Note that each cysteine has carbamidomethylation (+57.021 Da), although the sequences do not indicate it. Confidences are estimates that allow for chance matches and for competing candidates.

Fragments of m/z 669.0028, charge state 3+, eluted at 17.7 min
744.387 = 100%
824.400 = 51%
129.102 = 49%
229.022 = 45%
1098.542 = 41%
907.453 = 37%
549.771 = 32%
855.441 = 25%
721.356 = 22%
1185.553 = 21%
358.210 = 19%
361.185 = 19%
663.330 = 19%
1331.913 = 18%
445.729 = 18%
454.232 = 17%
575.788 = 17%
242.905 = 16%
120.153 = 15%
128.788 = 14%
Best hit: KTQPHEVSPEQPKDQEK - 90%
PTMs: none | Chemical formula: C85H137N25O31 | Calculated mass: 2003.9912 Da | Precursor mass error: -2.3 ppm | Backbone bonds with an ion: 5 of 16 | Organism: Homo sapiens | Measured neutral mass: 2003.987 Da | Residues the ladder does not order: K1-Q3, P4-E6, P9-Q11, P12-K17
Explained peaks:
y6	744.387
y9	1098.542
y9(2+)	549.771
y10	1185.553
y14(2+)	824.400
b3	358.210
b6	721.356
b6(2+)	361.185
b8	907.453
b8(2+)	454.232
y1-H2O	129.102
b8-NH3(2+)	445.729
p-NH3(3+)	663.330

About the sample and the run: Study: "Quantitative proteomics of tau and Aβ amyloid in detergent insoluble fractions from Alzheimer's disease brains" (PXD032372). Sample: Homo sapiens. Sample details: material: frontal cortex; clinical group: Alzheimer's disease. The proteins had been digested by trypsin. Fragmentation: HCD; instrument: Orbitrap Eclipse.